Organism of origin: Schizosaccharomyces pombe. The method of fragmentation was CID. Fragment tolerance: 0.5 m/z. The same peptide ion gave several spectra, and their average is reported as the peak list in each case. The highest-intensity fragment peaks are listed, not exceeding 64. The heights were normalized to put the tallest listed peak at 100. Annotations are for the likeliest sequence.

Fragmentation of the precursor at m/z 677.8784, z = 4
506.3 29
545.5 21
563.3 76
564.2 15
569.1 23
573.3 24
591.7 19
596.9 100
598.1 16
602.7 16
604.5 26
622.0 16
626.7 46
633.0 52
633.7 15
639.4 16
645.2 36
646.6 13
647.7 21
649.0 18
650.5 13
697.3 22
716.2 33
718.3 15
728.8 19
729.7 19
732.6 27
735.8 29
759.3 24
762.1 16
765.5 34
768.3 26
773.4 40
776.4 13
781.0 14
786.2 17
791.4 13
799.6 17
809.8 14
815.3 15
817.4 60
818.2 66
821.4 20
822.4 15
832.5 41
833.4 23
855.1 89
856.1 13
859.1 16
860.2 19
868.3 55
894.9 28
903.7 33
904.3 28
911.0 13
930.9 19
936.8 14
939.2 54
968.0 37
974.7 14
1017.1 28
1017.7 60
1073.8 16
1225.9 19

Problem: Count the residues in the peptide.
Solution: A total of 28 residues.

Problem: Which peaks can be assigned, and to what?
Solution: [(855.1, "b27^3"), (563.3, "y5"), (817.4, "b17^2 or b26^3"), (868.3, "b18^2"), (939.2, "b20^2"), (633.0, "b12^2"), (626.7, "b20^3"), (832.5, "y8"), (968.0, "b21^2"), (716.2, "b23^3"), (903.7, "b19^2"), (506.3, "y4"), (1017.1, "b22^2"), (732.6, "b15^2"), (768.3, "b16^2 or b6"), (604.5, "b11^2"), (569.1, "b10^2"), (833.4, "y8 isotope"), (1073.8, "b23^2"), (564.2, "y5 isotope"), (974.7, "y10")]

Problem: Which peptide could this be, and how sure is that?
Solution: YHTRPLVVIGAGAGAAVTAAGVLGDMIK 99%

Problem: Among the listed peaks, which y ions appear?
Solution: y4, y5, y8 and y10.

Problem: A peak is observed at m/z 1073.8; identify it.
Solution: m/z 1073.8: b23^2, the first 23 residues (YHTRPLVVIGAGAGAAVTAAGVL), charge 2+.

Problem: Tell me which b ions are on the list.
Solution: b10, b11, b12, b15, b18, b19, b20, b21, b22, b23 and b27.